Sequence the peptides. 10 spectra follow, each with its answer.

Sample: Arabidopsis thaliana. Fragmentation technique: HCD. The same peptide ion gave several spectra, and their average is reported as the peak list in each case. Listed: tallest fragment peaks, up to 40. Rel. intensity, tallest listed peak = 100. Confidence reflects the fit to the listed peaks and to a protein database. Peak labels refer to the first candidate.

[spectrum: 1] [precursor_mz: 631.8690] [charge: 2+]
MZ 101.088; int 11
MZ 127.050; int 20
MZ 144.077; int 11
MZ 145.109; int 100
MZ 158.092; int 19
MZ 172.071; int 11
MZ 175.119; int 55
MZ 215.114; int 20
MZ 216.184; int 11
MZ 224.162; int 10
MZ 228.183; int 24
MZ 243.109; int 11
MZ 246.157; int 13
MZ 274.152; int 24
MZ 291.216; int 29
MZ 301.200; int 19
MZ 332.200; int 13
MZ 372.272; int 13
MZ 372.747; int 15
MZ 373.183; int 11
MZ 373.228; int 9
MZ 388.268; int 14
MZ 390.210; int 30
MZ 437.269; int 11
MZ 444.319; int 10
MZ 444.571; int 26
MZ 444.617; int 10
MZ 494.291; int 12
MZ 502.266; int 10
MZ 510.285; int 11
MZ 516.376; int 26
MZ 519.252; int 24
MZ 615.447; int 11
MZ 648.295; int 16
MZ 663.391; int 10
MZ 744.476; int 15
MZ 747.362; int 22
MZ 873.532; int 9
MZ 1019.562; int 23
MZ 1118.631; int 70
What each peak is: 175.119 y1 +R, 390.210 y3 +NT, 519.252 y4 +E, 648.295 y5 +E, 747.362 y6 +V, 1019.562 y7 +K[iTRAQ4plex], 510.285 y7^2, 516.376 b2 +[iTRAQ4plex]-VK[iTRAQ4plex], 615.447 b3 +V, 372.747 b4^2 +E, 873.532 b5 +E, 437.269 b5^2, 494.291 b6^2 +N, 158.092 y1-NH3, 373.183 y3-NH3, 216.184 a1, 145.109 intact tag
Best hit: [iTRAQ4plex]-VK[iTRAQ4plex]VEENTR (99%)
Modifications: an iTRAQ 4-plex tag on the N-terminus and an iTRAQ 4-plex tag on K2 | Protein: Large ribosomal subunit protein uL6c (RPL6, O23049) | Order not shown by the fragments: none

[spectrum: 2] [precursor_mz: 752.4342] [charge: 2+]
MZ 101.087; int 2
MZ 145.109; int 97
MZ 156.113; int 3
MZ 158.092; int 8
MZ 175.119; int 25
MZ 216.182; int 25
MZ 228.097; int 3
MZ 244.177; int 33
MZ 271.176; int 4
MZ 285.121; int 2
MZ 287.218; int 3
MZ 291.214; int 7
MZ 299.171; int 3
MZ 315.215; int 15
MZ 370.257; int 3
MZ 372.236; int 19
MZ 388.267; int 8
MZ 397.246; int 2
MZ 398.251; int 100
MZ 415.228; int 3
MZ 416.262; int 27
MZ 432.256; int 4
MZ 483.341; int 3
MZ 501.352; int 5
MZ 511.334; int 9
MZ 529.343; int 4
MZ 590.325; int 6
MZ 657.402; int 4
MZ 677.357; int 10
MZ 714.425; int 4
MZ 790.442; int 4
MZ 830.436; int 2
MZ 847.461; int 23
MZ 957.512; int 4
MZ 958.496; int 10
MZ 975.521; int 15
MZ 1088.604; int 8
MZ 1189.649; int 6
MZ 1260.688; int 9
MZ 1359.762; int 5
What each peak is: 175.119 y1 +R, 432.256 y4 +GSL, 590.325 y6 +GT, 677.357 y7 +S, 790.442 y8 +L, 847.461 y9 +G, 975.521 y10 +Q, 1088.604 y11 +I, 1189.649 y12 +T, 1260.688 y13 +A, 244.177 b1 +[iTRAQ4plex]-V, 315.215 b2 +A, 416.262 b3 +T, 529.343 b4 +I, 657.402 b5 +Q, 714.425 b6 +G, 158.092 y1-NH3, 271.176 y2-NH3, 415.228 y4-NH3, 830.436 y9-NH3, 957.512 y10-H2O, 958.496 y10-NH3, 398.251 b3-H2O, 511.334 b4-H2O, 216.182 a1, 287.218 a2, 388.267 a3, 501.352 a4, 299.171 internal-IQG, 145.109 intact tag
Best hit: [iTRAQ4plex]-VATIQGLSGTGSLR (99%)
Modifications: an iTRAQ 4-plex tag on the N-terminus | Protein: Aspartate aminotransferase, chloroplastic (ASP5, P46248) | Order not shown by the fragments: G9-T10, G11-L13

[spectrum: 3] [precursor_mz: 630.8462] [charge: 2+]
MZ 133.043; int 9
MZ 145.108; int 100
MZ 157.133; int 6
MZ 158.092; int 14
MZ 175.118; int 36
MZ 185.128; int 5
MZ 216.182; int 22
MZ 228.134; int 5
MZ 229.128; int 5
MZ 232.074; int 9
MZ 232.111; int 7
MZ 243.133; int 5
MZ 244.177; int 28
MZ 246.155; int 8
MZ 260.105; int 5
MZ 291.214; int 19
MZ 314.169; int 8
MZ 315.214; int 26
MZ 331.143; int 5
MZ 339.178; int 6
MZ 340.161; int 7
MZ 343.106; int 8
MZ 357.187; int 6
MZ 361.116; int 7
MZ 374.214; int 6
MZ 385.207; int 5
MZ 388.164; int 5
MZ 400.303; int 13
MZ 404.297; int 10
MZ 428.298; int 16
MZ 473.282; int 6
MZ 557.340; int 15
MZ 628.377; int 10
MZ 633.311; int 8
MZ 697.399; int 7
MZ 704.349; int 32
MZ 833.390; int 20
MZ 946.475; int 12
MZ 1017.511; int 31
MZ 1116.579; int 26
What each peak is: 175.118 y1 +R, 246.155 y2 +A, 374.214 y3 +Q, 473.282 y4 +V, 633.311 y5 +C[Carbamidomethyl], 704.349 y6 +A, 833.390 y7 +E, 946.475 y8 +L, 1017.511 y9 +A, 244.177 b1 +[iTRAQ4plex]-V, 315.214 b2 +A, 428.298 b3 +L, 557.340 b4 +E, 628.377 b5 +A, 158.092 y1-NH3, 229.128 y2-NH3, 357.187 y3-NH3, 216.182 a1, 400.303 a3, 157.133 internal-AL-CO, 185.128 internal-AL, 228.134 internal-VQ, 232.074 internal-AC[Carbamidomethyl], 232.111 internal-C[Carbamidomethyl]V-CO, 243.133 internal-LE, 260.105 internal-C[Carbamidomethyl]V, 314.169 internal-ALE, 331.143 internal-AC[Carbamidomethyl]V, 343.106 internal-EAC[Carbamidomethyl]-H2O, 361.116 internal-EAC[Carbamidomethyl], 385.207 internal-ALEA, 388.164 internal-C[Carbamidomethyl]VQ, 133.043 Imm-C(cam), 145.108 intact tag
Best hit: [iTRAQ4plex]-VALEAC[Carbamidomethyl]VQAR (99%)
Modifications: an iTRAQ 4-plex tag on the N-terminus and carbamidomethylation on C6 | Protein: Ribulose bisphosphate carboxylase large chain (rbcL, O03042) | Order not shown by the fragments: none

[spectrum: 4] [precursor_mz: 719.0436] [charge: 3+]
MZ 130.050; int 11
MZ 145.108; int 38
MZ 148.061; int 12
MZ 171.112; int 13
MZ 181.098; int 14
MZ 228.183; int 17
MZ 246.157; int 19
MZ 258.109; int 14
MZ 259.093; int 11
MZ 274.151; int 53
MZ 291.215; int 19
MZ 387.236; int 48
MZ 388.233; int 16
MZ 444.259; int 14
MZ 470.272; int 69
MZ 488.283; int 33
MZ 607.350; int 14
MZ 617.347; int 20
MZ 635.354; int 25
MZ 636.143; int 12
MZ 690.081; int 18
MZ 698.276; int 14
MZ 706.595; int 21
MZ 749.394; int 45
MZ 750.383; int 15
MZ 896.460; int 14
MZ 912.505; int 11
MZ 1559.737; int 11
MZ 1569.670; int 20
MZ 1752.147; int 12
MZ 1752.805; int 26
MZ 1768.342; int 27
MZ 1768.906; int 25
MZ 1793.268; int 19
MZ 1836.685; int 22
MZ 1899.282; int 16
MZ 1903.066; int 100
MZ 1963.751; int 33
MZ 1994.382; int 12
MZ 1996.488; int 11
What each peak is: 148.061 y1 +E, 274.151 b1 +[iTRAQ4plex]-E, 387.236 b2 +I, 488.283 b3 +T, 635.354 b4 +F, 749.394 b5 +N, 896.460 b6 +F, 130.050 y1-H2O, 258.109 y2-H2O, 259.093 y2-NH3, 470.272 b3-H2O, 617.347 b4-H2O, 246.157 a1, 607.350 a4, 388.233 internal-DK[iTRAQ4plex], 145.108 intact tag
Best hit: [iTRAQ4plex]-EITFNFPTIDK[iTRAQ4plex]LDGQE (90%)
Modifications: an iTRAQ 4-plex tag on the N-terminus and an iTRAQ 4-plex tag on K11 | Protein: Ribulose bisphosphate carboxylase large chain (rbcL, O03042) | Order not shown by the fragments: P7-Q15

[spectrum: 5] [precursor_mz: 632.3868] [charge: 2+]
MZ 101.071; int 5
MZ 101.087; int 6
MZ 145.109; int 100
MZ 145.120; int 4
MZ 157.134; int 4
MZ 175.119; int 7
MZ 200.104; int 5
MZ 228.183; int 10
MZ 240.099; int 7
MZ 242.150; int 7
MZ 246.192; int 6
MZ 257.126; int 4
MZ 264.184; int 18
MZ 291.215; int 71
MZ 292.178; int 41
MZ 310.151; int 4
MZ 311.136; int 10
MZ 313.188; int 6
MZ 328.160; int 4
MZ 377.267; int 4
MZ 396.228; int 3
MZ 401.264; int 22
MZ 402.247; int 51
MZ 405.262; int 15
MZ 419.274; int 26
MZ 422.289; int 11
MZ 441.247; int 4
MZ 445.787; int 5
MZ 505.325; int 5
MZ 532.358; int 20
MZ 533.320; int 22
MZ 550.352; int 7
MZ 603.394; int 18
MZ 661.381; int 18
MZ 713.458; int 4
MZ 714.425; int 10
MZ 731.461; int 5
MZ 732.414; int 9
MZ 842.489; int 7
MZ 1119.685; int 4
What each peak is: 291.215 y1 +K[iTRAQ4plex], 419.274 y2 +Q, 532.358 y3 +I, 603.394 y4 +A, 731.461 y5 +Q, 292.178 b1 +[iTRAQ4plex]-F, 405.262 b2 +L, 533.320 b3 +Q, 661.381 b4 +Q, 732.414 b5 +A, 401.264 y2-H2O, 402.247 y2-NH3, 842.489 y6-NH3, 264.184 a1, 377.267 a2, 505.325 a3, 200.104 internal-QA, 242.150 internal-LQ, 257.126 internal-QQ, 313.188 internal-QAI, 328.160 internal-QQA, 441.247 internal-LQQA, 101.071 Imm-Q, 145.109 intact tag
Best hit: [iTRAQ4plex]-FLQQAIQK[iTRAQ4plex] (99%)
Modifications: an iTRAQ 4-plex tag on the N-terminus and an iTRAQ 4-plex tag on K8 | Protein: Tetratricopeptide repeat domain-containing protein PYG7, chloroplastic (PYG7, B9DHG0) | Order not shown by the fragments: none

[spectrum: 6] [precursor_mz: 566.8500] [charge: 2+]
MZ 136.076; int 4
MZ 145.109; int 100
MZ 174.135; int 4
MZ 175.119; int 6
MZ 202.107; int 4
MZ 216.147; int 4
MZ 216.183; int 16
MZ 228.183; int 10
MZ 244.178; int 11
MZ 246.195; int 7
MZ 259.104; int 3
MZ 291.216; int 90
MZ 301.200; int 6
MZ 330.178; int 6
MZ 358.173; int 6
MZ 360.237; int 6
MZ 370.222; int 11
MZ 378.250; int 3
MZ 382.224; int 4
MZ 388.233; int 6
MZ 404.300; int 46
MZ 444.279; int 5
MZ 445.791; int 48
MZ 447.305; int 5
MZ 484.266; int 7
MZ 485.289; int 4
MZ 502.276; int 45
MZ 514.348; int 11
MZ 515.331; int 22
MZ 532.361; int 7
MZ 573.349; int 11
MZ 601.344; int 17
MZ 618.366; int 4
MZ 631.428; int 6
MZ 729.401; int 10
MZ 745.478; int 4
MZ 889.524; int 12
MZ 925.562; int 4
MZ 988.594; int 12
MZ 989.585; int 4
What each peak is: 291.216 y1 +K[iTRAQ4plex], 404.300 y2 +L, 532.361 y3 +Q, 631.428 y4 +V, 745.478 y5 +N, 889.524 y7 +GS, 244.178 b1 +[iTRAQ4plex]-V, 301.200 b2 +G, 388.233 b3 +S, 502.276 b4 +N, 601.344 b5 +V, 729.401 b6 +Q, 514.348 y3-H2O, 515.331 y3-NH3, 370.222 b3-H2O, 484.266 b4-H2O, 216.183 a1, 360.237 a3, 573.349 a5, 259.104 internal-GSN, 358.173 internal-GSNV, 145.109 intact tag
Best hit: [iTRAQ4plex]-VGSNVQLK[iTRAQ4plex] (99%)
Modifications: an iTRAQ 4-plex tag on the N-terminus and an iTRAQ 4-plex tag on K8 | Protein: Glucose-1-phosphate adenylyltransferase large subunit 1, chloroplastic (ADG2, P55229) | Order not shown by the fragments: none

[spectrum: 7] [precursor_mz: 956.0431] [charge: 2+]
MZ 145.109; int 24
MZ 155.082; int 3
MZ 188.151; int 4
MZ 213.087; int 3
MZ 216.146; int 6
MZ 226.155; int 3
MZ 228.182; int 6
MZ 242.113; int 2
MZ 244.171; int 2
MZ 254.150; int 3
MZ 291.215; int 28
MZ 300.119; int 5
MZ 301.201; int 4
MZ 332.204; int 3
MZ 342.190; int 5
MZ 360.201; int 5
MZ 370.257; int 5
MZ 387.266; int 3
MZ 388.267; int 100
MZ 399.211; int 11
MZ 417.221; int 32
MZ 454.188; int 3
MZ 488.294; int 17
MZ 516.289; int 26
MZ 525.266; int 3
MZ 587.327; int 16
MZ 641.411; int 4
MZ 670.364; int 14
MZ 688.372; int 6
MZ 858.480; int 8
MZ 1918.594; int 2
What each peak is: 291.215 y1 +K[iTRAQ4plex], 388.267 y2 +P, 641.411 y5 +PGV, 216.146 b1 +[iTRAQ4plex]-A, 360.201 b3 +GS, 417.221 b4 +G, 516.289 b5 +V, 587.327 b6 +A, 688.372 b7 +T, 858.480 b9 +LG, 370.257 y2-H2O, 342.190 b3-H2O, 399.211 b4-H2O, 670.364 b7-H2O, 188.151 a1, 332.204 a3, 488.294 a5, 155.082 internal-PG, 213.087 internal-PD, 242.113 internal-SPG, 254.150 internal-PGV, 300.119 internal-PDS, 454.188 internal-PDSPG, 145.109 intact tag
Best hit: [iTRAQ4plex]-AGSGVATLGLPDSPGVPK[iTRAQ4plex] (99%)
Modifications: an iTRAQ 4-plex tag on the N-terminus and an iTRAQ 4-plex tag on K18 | Order not shown by the fragments: G2-S3, L8-G9, L10-S13, P14-V16

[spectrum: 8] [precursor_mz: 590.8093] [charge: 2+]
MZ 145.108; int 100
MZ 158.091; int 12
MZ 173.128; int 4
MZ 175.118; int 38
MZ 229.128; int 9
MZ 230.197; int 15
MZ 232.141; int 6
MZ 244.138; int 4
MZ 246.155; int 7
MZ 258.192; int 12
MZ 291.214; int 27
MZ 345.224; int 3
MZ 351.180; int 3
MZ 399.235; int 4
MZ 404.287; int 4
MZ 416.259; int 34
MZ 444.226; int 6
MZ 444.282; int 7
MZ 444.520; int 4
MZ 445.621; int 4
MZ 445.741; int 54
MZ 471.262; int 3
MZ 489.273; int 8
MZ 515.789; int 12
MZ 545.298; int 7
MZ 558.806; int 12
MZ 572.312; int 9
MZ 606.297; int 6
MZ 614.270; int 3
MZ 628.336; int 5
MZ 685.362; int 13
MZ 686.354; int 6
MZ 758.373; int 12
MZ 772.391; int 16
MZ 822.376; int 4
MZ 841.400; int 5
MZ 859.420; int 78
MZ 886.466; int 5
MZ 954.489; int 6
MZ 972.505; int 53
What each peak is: 175.118 y1 +R, 246.155 y2 +A, 416.259 y4 +GI, 545.298 y5 +E, 258.192 b1 +[iTRAQ4plex]-I, 345.224 b2 +S, 489.273 b4 +SG, 822.376 b7 +M[Oxidation]EG, 158.091 y1-NH3, 229.128 y2-NH3, 399.235 y4-NH3, 628.336 y6-CH4SO, 685.362 y7-CH4SO, 772.391 y8-CH4SO, 859.420 y9-CH4SO, 471.262 b4-H2O, 572.312 b5-CH4SO, 758.373 b7-CH4SO, 230.197 a1, 558.806 precursor-CH4SO^2, 145.108 intact tag, 686.354 y7-CH4SO iso1
Best hit: [iTRAQ4plex]-ISSGM[Oxidation]EGIAR (99%)
Modifications: an iTRAQ 4-plex tag on the N-terminus and oxidation on M5 | Protein: Small ribosomal subunit protein uS3c (rps3, P56798) | Order not shown by the fragments: S3-G4

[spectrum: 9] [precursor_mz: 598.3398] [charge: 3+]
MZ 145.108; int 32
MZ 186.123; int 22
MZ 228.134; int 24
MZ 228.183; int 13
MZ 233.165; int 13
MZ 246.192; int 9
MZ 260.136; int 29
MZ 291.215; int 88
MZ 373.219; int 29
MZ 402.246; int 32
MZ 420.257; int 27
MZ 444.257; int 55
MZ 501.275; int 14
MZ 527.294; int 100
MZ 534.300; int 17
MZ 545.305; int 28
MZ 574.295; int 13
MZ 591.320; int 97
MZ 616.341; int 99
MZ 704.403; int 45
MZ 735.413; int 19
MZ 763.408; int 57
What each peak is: 291.215 y1 +K[iTRAQ4plex], 420.257 y2 +E, 534.300 y3 +N, 591.320 y4 +G, 704.403 y5 +L, 260.136 b1 +[iTRAQ4plex]-D, 373.219 b2 +L, 444.257 b3 +A, 545.305 b4 +T, 616.341 b5 +A, 763.408 b6 +F, 402.246 y2-H2O, 574.295 y4-NH3, 527.294 b4-H2O, 735.413 a6, 228.134 internal-LN, 145.108 intact tag
Best hit: [iTRAQ4plex]-DLATAFLNVLGNEK[iTRAQ4plex] (99%)
Modifications: an iTRAQ 4-plex tag on the N-terminus and an iTRAQ 4-plex tag on K14 | Protein: Chloroplast stem-loop binding protein of 41 kDa b, chloroplastic (CSP41B, Q9SA52) | Order not shown by the fragments: L7-V9

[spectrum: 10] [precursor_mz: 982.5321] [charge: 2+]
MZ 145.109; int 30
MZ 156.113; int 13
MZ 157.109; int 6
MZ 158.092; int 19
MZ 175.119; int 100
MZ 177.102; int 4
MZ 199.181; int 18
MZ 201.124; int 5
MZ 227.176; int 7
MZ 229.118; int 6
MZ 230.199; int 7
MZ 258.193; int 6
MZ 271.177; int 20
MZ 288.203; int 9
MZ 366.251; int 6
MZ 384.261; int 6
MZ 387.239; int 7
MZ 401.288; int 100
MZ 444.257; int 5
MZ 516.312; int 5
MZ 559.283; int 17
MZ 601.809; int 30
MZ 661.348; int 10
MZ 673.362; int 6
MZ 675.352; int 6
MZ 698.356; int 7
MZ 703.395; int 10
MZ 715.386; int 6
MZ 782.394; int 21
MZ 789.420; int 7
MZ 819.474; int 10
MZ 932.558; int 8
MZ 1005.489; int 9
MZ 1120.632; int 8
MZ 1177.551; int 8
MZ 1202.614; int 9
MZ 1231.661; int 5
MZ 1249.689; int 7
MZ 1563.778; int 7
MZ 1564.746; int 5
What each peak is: 175.119 y1 +R, 288.203 y2 +L, 401.288 y3 +L, 516.312 y4 +D, 819.474 y7 +GFV, 932.558 y8 +L, 1120.632 y10 +ST, 1249.689 y11 +E, 703.395 y12^2 +R, 789.420 y14^2 +GD, 258.193 b1 +[iTRAQ4plex]-L, 387.239 b2 +E, 444.257 b3 +G, 559.283 b4 +D, 715.386 b5 +R, 1202.614 b10, 601.809 b10^2, 675.352 b11^2 +F, 1563.778 b13 +VD, 782.394 b13^2, 157.109 y1-H2O, 158.092 y1-NH3, 271.177 y2-NH3, 384.261 y3-NH3, 1231.661 y11-H2O, 698.356 b5-NH3, 230.199 a1, 199.181 internal-LL-CO, 201.124 internal-DL-CO, 227.176 internal-LL, 229.118 internal-DL, 145.109 intact tag
Best hit: [iTRAQ4plex]-LEGDRESTLGFVDLLR (99%)
Modifications: an iTRAQ 4-plex tag on the N-terminus | Protein: Ribulose bisphosphate carboxylase large chain (rbcL, O03042) | Order not shown by the fragments: S7-T8